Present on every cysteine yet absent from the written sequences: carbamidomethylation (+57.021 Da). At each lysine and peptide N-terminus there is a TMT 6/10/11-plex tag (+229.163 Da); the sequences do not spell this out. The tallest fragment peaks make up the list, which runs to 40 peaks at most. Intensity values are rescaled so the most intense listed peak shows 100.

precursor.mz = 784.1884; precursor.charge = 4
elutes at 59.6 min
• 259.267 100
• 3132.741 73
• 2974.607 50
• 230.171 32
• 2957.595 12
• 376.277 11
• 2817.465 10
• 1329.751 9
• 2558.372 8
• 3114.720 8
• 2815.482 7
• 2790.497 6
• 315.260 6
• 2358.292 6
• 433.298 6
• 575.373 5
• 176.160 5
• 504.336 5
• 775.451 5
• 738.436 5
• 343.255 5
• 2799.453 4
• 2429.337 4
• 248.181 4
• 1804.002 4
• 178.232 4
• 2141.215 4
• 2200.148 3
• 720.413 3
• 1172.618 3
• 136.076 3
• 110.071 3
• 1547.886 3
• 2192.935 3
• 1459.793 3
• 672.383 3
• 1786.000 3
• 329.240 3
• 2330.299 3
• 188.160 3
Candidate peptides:
#1 IAEEQGKDAANKAQSEAEAAGK via the M+1 peak, probability 85%
Modified residues: only the fixed ones
Molecular formula: C122[13C]16H230N32[15N]4O45
Monoisotopic mass: 3131.7234 Da
Neutral mass: 3132.724 Da (M+1 peak)
Stretches of unproven order: A2-E4, Q5-D8, A9-N11, K12-E16
Fragment ions:
230.171  tag ion
315.260  a1
343.255  b1
376.277  y1
433.298  y2
504.336  y3
575.373  y4
672.383  b4
775.451  y6
1172.618  y10-H2O
1329.751  b8
1547.886  y11
1786.000  y14-H2O
1804.002  y14
2330.299  a16
2358.292  b16
2429.337  b17
2558.372  b18
2790.497  y21
3132.741  p

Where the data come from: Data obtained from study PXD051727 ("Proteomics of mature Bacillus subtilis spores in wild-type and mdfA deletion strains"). Species of origin: Bacillus subtilis PY79. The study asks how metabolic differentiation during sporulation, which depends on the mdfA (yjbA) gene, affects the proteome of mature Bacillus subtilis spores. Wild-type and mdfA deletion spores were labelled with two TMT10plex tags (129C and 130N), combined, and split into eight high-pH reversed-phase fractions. Conditions of this sample: strain: PY79; material: mature spores; extract: high pH reversed-phase peptide fraction; fraction: 3. Peptides were generated by digestion with trypsin. The instrument used was Orbitrap Fusion.